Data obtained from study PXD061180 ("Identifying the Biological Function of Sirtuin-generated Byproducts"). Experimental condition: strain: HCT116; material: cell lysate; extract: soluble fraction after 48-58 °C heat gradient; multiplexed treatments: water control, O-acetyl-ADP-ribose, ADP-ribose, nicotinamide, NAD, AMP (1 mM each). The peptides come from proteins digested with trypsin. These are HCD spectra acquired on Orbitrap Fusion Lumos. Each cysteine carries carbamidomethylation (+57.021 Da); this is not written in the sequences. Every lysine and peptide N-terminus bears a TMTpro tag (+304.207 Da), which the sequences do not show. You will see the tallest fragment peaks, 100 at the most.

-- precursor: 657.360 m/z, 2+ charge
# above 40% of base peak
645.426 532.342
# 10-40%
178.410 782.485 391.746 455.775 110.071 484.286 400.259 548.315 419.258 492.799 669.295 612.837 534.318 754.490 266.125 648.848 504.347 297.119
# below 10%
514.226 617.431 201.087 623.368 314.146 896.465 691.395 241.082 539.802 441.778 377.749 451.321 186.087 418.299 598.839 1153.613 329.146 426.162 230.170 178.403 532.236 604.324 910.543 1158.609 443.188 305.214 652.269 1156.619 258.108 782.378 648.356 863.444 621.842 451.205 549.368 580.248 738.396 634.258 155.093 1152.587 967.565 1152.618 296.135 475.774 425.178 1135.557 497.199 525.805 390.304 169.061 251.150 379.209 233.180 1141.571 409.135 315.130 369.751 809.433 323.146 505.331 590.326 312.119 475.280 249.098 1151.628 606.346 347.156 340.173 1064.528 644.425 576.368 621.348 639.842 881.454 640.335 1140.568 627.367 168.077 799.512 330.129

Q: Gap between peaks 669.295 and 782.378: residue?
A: They sit 113.083 apart, and that matches leucine or isoleucine (L/I) (residue mass 113.084).

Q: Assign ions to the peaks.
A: 110.071 [imm(H)], 186.087 [internal QG], 201.087 [y2-H2O], 251.150 [internal LH], 258.108 [internal QE], 266.125 [internal HQ], 297.119 [internal GQE-H2O], 305.214 [whole tag], 314.146 [internal QGQ], 315.130 [internal GQE], 323.146 [internal HQG], 329.146 [y3-H2O], 330.129 [y3-NH3], 347.156 [y3], 379.209 [internal LHQ], 391.746 [b4^2+], 419.258 [b1], 443.188 [internal QGQE], 451.205 [internal HQGQ], 455.775 [b5^2+], 475.280 [b6-H2O^2+], 475.774 [b6-NH3^2+], 484.286 [b6^2+], 504.347 [a2], 514.226 [y5-H2O], 532.236 [y5], 532.342 [b2], 539.802 [b7-NH3^2+], 548.315 [b7^2+], 604.324 [b8-NH3^2+], 612.837 [b8^2+], 617.431 [a3], 645.426 [b3], 648.356 [prec-H2O^2+], 648.848 [prec-NH3^2+], 652.269 [y6-NH3], 669.295 [y6], 754.490 [a4], 782.378 [y7], 782.485 [b4], 910.543 [b5], 967.565 [b6]

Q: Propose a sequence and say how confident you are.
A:
* NILHQGQEA (prob. 99%)